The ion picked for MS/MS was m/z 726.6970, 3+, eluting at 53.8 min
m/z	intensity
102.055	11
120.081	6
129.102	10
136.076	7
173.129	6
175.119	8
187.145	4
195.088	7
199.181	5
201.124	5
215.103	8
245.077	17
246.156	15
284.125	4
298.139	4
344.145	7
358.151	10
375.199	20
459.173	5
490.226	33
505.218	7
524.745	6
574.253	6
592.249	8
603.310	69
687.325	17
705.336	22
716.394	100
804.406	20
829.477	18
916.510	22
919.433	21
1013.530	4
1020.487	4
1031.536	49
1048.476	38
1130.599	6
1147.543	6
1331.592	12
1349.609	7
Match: GHYFSIVDEVDSILIDEAR
Certainty: 99%
Precursor error: +2.3 ppm
Backbone bonds with an ion: 17 of 18
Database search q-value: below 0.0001
Protein: Protein translocase subunit SecA (secA, B2UPV6)
Protein positions: 285-303
Organism: Akkermansia muciniphila
Stretches of unproven order: G1-H2
Assigned peaks:
y1 175.119
y2 246.156
y3 375.199
y4 490.226
y5 603.310
y6 716.394
y7 829.477
y8 916.510
y9 1031.536
y10 1130.599
b2 195.088
b3 358.151
b4 505.218
b5 592.249
b6 705.336
b7 804.406
b8 919.433
b9 1048.476
b9^2 524.745
b10 1147.543
b12 1349.609
y9-H2O 1013.530
b6-H2O 687.325
b12-H2O 1331.592
int SI-CO 173.129
int SI 201.124
int VD 215.103
int DE 245.077
int VDE 344.145
int DEVD 459.173
immonium E 102.055
immonium F 120.081
immonium Y 136.076

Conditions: The material is from Akkermansia muciniphila ATCC BAA-835. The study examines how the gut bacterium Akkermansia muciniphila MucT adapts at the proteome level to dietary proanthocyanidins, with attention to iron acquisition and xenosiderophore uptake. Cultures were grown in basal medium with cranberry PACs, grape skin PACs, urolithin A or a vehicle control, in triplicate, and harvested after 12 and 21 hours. Conditions of this sample: strain: MucT (ATCC BAA-835); material: cells; medium: basal medium; treatment: vehicle control; time: 12 h. Cleaved with trypsin. The instrument in this experiment was Orbitrap Exploris 480; ions were fragmented by HCD.